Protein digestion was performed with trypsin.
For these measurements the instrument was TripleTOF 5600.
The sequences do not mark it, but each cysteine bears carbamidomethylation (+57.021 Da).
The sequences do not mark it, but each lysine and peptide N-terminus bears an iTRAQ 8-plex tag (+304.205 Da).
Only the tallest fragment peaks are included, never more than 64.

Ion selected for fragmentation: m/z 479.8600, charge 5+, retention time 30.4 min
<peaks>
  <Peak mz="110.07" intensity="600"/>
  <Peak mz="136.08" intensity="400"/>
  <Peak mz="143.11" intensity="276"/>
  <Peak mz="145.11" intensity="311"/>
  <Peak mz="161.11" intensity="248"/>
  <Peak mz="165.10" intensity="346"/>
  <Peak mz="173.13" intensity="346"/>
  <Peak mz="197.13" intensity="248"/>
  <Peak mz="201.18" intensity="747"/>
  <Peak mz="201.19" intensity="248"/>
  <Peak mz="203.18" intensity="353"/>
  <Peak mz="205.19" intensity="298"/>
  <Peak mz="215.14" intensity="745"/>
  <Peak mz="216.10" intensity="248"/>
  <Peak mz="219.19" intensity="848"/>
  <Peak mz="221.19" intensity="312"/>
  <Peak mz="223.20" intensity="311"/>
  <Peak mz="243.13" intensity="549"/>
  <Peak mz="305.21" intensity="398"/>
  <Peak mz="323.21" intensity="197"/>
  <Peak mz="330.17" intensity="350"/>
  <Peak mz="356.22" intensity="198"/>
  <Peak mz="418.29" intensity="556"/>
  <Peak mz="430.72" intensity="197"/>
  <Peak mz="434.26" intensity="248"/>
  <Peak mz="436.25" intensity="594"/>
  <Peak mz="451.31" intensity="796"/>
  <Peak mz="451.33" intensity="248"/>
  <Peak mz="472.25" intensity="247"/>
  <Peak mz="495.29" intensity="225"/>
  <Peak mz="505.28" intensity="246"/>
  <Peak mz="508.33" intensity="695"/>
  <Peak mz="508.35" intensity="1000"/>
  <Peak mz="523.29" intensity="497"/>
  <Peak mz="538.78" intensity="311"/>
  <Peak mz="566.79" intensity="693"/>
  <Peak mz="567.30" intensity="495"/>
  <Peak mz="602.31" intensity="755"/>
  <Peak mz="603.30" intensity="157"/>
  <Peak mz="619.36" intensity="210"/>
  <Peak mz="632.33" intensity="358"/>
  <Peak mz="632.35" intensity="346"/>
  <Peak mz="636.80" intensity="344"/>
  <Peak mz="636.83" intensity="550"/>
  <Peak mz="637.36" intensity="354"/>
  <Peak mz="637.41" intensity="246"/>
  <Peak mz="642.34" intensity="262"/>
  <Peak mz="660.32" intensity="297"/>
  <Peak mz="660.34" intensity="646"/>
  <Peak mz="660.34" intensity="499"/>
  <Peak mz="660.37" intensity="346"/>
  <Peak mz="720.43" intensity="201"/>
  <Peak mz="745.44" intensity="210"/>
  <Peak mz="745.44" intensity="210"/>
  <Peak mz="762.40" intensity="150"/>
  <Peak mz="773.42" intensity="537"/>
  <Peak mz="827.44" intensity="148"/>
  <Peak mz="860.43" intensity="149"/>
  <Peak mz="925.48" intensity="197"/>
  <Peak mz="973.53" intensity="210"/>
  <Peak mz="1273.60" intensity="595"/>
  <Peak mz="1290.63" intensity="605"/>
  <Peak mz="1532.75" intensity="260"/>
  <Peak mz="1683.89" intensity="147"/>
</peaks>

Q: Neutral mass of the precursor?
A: The expression (m/z − 1.00728) × 5 evaluates to 2394.264 Da.

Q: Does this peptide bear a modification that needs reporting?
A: No modifications to list.

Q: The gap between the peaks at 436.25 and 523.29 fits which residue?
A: Observed difference: 87.04. Matching residue: serine (S). Residue mass: 87.03.

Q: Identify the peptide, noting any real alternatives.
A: MSHISTGGGASLELLEGK
Match probability: 0.99
Alternatives: n/a

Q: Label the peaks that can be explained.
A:
451.31 y1
508.35 y2
436.25 b1
523.29 b2
660.34 b3
773.42 b4
566.79 b9 2+
602.31 b10 2+
1290.63 b11
1532.75 b13
619.36 y3-H2O
505.28 b2-H2O
642.34 b3-H2O
472.25 b6-H2O 2+
636.83 b11-H2O 2+
495.29 a2
632.35 a3
745.44 a4
216.10 internal TGG
330.17 internal SLE
356.22 internal LEL
110.07 imm. H
305.21 cleaved tag

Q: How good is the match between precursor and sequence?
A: Expected m/z 479.8680; deviation -16.8 ppm.